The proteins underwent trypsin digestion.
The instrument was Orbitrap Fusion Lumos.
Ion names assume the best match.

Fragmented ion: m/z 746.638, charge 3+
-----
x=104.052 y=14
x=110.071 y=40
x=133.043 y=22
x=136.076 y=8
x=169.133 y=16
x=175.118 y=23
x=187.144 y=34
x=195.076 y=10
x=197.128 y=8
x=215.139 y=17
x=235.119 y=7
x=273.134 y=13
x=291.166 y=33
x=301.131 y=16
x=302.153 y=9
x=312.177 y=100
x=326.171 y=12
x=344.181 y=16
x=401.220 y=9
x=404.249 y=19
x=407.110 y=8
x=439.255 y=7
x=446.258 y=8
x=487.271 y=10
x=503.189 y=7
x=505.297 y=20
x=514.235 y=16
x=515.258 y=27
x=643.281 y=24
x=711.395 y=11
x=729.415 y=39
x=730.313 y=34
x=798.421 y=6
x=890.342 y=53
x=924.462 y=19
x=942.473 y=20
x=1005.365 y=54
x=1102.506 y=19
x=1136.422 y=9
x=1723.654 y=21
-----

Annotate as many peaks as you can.
| m/z | ion |
|---|---|
| 175.118 | y1 +R |
| 312.177 | y2 +H |
| 514.235 | y4 +SD |
| 643.281 | y5 +E |
| 730.313 | y6 +S |
| 890.342 | y7 +C(cam) |
| 1005.365 | y8 +D |
| 503.189 | y8(2+) |
| 1136.422 | y9 +M |
| 1723.654 | y15 |
| 215.139 | b2 +TL |
| 515.258 | b4 +YH |
| 711.395 | b6 +PV |
| 798.421 | b7 +S |
| 942.473 | b9 +GS |
| 1102.506 | b10 +C(cam) |
| 197.128 | b2-18 |
| 924.462 | b9-18 |
| 187.144 | a2 |
| 487.271 | a4 |
| 235.119 | internal-HP |
| 273.134 | internal-YH-28 |
| 301.131 | internal-YH |
| 104.052 | imm(M) |
| 110.071 | imm(H) |
| 133.043 | imm(C(cam)) |
| 136.076 | imm(Y) |

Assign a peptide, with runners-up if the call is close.
TLYHPVSGSC(cam)MDC(cam)SESDHR
Posterior probability: 99%
Alternative assignments: none in contention

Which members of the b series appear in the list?
b2, b4, b6, b7, b9 and b10.

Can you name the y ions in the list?
y1, y2, y4, y5, y6, y7, y8, y9 and y15.

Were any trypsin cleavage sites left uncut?
Missed sites: 0.